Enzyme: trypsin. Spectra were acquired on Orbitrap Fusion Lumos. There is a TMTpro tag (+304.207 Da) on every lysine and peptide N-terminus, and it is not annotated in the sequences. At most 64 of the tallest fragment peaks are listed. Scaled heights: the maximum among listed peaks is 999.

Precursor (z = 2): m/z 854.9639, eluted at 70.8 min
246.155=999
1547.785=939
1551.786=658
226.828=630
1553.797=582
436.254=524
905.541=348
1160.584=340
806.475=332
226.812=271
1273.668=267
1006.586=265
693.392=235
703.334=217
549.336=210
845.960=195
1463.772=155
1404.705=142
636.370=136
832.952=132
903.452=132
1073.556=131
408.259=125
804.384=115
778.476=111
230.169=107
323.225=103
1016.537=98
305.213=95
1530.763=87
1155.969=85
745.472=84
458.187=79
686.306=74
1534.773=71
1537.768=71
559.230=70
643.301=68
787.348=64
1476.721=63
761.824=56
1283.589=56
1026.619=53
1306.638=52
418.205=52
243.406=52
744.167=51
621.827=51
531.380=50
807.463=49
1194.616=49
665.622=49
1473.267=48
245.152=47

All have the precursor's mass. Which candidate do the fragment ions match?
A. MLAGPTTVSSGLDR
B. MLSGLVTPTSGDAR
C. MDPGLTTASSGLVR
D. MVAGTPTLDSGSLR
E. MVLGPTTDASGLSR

Choice B (MLSGLVTPTSGDAR).

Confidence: confident, 99%
Fragment matches: 246.155 y2 | 418.205 y4 | 703.334 y7 | 804.384 y8 | 903.452 y9 | 1016.537 y10 | 1073.556 y11 | 1160.584 y12 | 1273.668 y13 | 436.254 b1 | 549.336 b2 | 636.370 b3 | 693.392 b4 | 806.475 b5 | 905.541 b6 | 1006.586 b7 | 1463.772 b12 | 686.306 y7-NH3 | 787.348 y8-NH3 | 408.259 a1 | 778.476 a5 | 845.960 parent-H2O²⁺ | 458.187 PTSGD internal | 305.213 whole tag